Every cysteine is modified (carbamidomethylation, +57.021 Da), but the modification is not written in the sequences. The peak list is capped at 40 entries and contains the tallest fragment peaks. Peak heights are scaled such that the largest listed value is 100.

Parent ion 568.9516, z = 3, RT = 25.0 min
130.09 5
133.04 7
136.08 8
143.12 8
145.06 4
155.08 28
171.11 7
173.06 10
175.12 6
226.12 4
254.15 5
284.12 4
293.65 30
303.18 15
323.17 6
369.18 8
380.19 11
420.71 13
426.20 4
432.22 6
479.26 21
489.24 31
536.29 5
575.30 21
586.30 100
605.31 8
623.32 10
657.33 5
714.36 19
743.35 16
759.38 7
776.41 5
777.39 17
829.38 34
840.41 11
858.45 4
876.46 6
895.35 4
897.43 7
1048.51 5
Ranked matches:
- GPPGAVGSPGVN(+0.98)GAPGEAGR, confident, 99%
PTMs: deamidation on N12 | Molecular formula: C71H113N23O26 | Error: +6.0 ppm | Explained intensity: 82% | Bond coverage: 14 of 19 | Neutral mass: 1703.833 Da
Peak labels: 175.12 y1 | 303.18 y3 | 432.22 y4 | 489.24 y5 | 586.30 y6 | 293.65 y6++ | 657.33 y7 | 714.36 y8 | 829.38 y9 | 155.08 b2 | 380.19 b5 | 479.26 b6 | 536.29 b7 | 623.32 b8 | 777.39 b10 | 876.46 b11 | 1048.51 b13 | 605.31 b8-H2O | 759.38 b10-H2O | 858.45 b11-H2O | 143.12 int AV-CO | 145.06 int GS | 171.11 int AV | 173.06 int N(+0.98)G | 226.12 int PGA | 254.15 int PGV | 284.12 int PGE | 323.17 int PPGA | 369.18 int PGVN(+0.98) | 426.20 int PGVN(+0.98)G

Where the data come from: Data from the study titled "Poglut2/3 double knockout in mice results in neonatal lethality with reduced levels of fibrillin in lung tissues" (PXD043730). The sample originates from Mus musculus. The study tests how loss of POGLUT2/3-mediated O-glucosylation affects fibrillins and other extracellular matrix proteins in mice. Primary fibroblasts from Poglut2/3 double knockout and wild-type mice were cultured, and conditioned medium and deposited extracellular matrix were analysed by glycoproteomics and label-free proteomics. Proteins were cut into peptides with trypsin. Peptides were fragmented with HCD and the spectra were recorded on Q Exactive.